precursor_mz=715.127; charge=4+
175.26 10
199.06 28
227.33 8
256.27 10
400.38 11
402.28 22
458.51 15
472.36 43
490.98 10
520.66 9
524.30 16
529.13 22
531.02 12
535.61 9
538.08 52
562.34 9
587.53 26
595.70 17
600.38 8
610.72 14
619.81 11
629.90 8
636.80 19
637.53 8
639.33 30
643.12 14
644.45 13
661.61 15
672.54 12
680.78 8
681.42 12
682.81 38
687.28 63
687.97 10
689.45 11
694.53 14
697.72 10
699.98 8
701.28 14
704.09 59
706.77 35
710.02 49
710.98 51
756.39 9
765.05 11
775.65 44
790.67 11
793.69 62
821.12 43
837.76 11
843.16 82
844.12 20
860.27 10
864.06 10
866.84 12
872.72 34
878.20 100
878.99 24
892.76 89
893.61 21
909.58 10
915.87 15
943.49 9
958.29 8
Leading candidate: ILGNHGVDHMVVGKRPGQTAETGQTVR [very high]
Formula: C120H201N41O38S
Monoisotopic mass: 2856.4777 Da
Cleavages seen: 9 of 26
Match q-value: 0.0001
Source protein: UDP-N-acetylglucosamine 1-carboxyvinyltransferase (murA, A9W480)
Position in protein: 56-82
Observed mass: 2856.479 Da
Assigned peaks: 175.26 = y1 | 701.28 = y13(2+) | 765.05 = y14(2+) | 793.69 = y15(2+) | 843.16 = y16(2+) | 892.76 = y17(2+) | 958.29 = y18(2+) | 639.33 = y18(3+) | 821.12 = y23(3+) | 878.20 = y25(3+) | 227.33 = b2 | 943.49 = b9 | 472.36 = b9(2+) | 538.08 = b10(2+) | 587.53 = b11(2+) | 636.80 = b12(2+) | 256.27 = a3 or y2-18 | 710.98 = prec-18(4+)

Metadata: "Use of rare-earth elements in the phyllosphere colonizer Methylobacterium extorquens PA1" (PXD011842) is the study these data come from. In terms of species, the sample is from Methylorubrum extorquens PA1. Protease used: trypsin. Data were collected with HCD fragmentation on Orbitrap Fusion. Fragment masses are of low resolution, good to about 0.5 m/z.